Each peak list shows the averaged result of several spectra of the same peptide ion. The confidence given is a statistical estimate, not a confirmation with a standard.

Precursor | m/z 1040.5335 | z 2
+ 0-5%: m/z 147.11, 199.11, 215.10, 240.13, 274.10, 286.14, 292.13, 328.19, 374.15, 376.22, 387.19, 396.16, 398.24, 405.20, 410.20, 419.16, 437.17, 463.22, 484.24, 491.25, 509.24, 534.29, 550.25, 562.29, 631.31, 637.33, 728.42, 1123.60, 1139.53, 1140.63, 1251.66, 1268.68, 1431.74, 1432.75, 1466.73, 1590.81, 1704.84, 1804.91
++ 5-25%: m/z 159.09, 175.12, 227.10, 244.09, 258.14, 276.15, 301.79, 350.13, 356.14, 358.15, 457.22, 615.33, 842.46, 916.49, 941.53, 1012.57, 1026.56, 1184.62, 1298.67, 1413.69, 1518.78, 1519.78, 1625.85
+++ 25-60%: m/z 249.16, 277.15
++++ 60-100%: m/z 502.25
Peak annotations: 147.11 = y1; 276.15 = y2; 405.20 = y3; 502.25 = y4; 615.33 = y5; 728.42 = y6; 842.46 = y7; 941.53 = y8; 1012.57 = y9; 1140.63 = y10; 1268.68 = y11; 1431.74 = y12; 1518.78 = y13; 1704.84 = y15; 277.15 = b2; 376.22 = b3; 491.25 = b4; 562.29 = b5; 1139.53 = b10; 1804.91 = b16; 258.14 = y2-H2O; 387.19 = y3-H2O; 484.24 = y4-H2O; 1123.60 = y10-NH3; 1251.66 = y11-NH3; 631.31 = b6-H2O; 249.16 = a2; 534.29 = a5; 199.11 = int. PE-CO; 215.10 = int. VD; 227.10 = int. PE; 274.10 = int. DAS; 286.14 = int. VDA; 292.13 = int. YQ; 328.19 = int. LVD; 356.14 = int. PEE; 398.24 = int. AVNL; 437.17 = int. DASY; 1432.75 = y12 iso1; 1519.78 = y13 iso1
Proposed peptide: YLVDASYQQAVNLLPEEK - firm, 99%
PTMs: none | Explained intensity: 63% | Backbone bonds with an ion: 16 of 17 | Protein's organism: Escherichia coli | Order taken from the database: Y1-L2

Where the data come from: Sample: Escherichia coli. Peptides were fragmented with HCD.